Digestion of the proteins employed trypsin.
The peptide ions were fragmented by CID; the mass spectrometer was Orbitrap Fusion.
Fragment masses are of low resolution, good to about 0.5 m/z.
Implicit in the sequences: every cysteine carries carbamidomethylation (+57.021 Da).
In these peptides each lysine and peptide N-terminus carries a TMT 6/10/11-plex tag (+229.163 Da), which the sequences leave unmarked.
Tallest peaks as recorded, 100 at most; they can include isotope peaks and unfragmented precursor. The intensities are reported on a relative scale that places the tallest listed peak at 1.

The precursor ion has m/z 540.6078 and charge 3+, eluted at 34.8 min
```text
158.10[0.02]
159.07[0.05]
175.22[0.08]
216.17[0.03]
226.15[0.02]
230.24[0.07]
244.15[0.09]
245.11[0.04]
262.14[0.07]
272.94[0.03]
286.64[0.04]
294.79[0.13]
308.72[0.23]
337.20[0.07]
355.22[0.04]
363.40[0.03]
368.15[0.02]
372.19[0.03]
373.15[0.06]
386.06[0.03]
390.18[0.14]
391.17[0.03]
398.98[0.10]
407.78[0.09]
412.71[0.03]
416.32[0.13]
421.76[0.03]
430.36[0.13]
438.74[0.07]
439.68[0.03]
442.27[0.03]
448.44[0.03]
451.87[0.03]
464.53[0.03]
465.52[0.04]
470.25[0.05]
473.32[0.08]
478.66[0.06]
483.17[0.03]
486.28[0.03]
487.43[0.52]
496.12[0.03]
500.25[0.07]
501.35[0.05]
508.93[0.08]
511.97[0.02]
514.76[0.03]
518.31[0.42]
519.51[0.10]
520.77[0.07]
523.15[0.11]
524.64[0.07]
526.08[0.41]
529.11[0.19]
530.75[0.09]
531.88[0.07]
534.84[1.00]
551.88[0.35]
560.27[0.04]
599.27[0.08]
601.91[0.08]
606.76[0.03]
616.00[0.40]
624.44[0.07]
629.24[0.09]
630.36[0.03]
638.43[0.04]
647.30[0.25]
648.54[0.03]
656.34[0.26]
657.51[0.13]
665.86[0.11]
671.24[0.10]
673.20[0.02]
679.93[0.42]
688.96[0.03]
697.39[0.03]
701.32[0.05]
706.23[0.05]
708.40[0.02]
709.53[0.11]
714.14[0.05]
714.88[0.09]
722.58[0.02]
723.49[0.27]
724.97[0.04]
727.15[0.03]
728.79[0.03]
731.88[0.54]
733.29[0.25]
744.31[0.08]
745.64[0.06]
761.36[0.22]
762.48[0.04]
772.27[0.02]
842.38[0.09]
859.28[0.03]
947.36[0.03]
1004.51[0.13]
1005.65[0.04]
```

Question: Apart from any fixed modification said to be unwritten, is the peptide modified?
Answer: No, none to report.

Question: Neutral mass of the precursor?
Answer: 1618.802 Da, obtained as 3 × (m/z − 1.00728).

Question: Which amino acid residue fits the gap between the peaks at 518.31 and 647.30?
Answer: Spacing 128.99 -> glutamate (E), residue mass 129.04.

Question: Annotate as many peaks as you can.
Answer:
175.22: y1
262.14: y2
390.18: y3
518.31: y4
647.30: y5
761.36: y6
947.36: y7
1004.51: y8
308.72: b3 2+
430.36: b5 2+
487.43: b6 2+
551.88: b7 2+
616.00: b8 2+
679.93: b9 2+
723.49: b10 2+
158.10: y1-NH3
500.25: y4-H2O
744.31: y6-NH3
470.25: b2-NH3
656.34: b4-NH3
244.15: y2-H2O or b2 2+
534.84: precursor-H2O 3+
159.07: imm W
391.17: y3 M+1
519.51: y4 M+1
657.51: b4-NH3 M+1
762.48: y6 M+1
1005.65: y8 M+1

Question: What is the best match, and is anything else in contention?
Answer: RTEGWNEQQSR (99%)

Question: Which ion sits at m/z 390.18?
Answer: Peak at m/z 390.18, assigned y3: the last 3 residues (QSR), charge 1+.